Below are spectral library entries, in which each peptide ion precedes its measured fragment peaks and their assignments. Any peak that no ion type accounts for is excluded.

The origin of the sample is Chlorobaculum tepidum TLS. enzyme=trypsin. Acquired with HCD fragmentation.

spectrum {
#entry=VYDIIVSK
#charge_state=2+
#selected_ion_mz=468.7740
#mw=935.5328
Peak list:
185.1645=5 [int. IV-CO]
187.1076=3 [int. VS]
199.1805=6 [int. II-CO]
201.1234=15 [int. DI-CO]
213.1599=5 [int. IV]
216.1344=9 [y2-H2O]
227.1756=6 [int. II]
229.1182=39 [int. DI]
234.1449=60 [y2]
235.1442=100 [a2]
251.1025=2 [int. YD-CO]
263.1391=15 [b2]
279.0975=14 [int. YD]
300.1920=3 [int. IVS]
315.2028=4 [y3-H2O]
333.2136=57 [y3]
342.2025=50 [int. DII]
378.1664=16 [b3]
392.1821=32 [int. YDI]
441.2713=11 [int. DIIV]
446.2974=29 [y4]
491.2513=8 [b4]
505.2659=11 [int. YDII]
559.3816=23 [y5]
604.3323=6 [b5]
656.3957=3 [y6-H2O]
657.3832=2 [y6-NH3]
674.4085=75 [y6]
837.4713=45 [y7]
}
Chance of being right: 99%

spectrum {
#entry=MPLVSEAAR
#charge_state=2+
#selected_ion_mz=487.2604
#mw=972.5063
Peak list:
183.1487=40 [int. PL-CO]
185.1643=6 [int. LV-CO]
201.1050=12 [a2]
211.1435=35 [int. PL]
213.1594=4 [int. LV]
217.0814=3 [int. SE]
229.1001=9 [b2]
229.1295=4 [y2-NH3]
246.1554=2 [y2]
288.1187=3 [int. SEA]
300.1658=3 [y3-NH3]
310.2120=7 [int. PLV]
317.1928=14 [y3]
324.1735=3 [b3-H2O]
342.1839=31 [b3]
412.7325=2 [y8-H2O 2+]
421.7396=24 [y8 2+]
446.2350=8 [y4]
533.2673=67 [y5]
614.3282=4 [y6-H2O]
632.3359=100 [y6]
745.4195=75 [y7]
824.4631=2 [y8-H2O]
842.4721=54 [y8]
}
Chance of being right: 99%

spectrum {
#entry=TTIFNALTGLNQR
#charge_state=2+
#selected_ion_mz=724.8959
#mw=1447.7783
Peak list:
185.0917=27 [b2-H2O]
187.1436=7 [int. TI-CO]
203.1022=31 [b2]
215.1389=5 [int. TI]
233.1646=8 [int. IF-CO]
243.1098=5 [int. NQ]
261.1587=8 [int. IF]
262.1183=12 [int. FN]
286.1757=6 [int. ALT]
298.1761=57 [b3-H2O]
316.1867=9 [b3]
333.1559=13 [int. FNA]
375.1994=8 [int. IFN]
400.1927=12 [y3-NH3]
417.2201=15 [y3]
587.3256=50 [y5]
648.3346=6 [b6]
671.3464=7 [y6-NH3]
688.3735=79 [y6]
801.4573=89 [y7]
872.4948=62 [y8]
969.5134=12 [y9-NH3]
986.5370=100 [y9]
1116.5791=24 [y10-NH3]
1133.6050=98 [y10]
1246.6910=20 [y11]
}
Chance of being right: 99%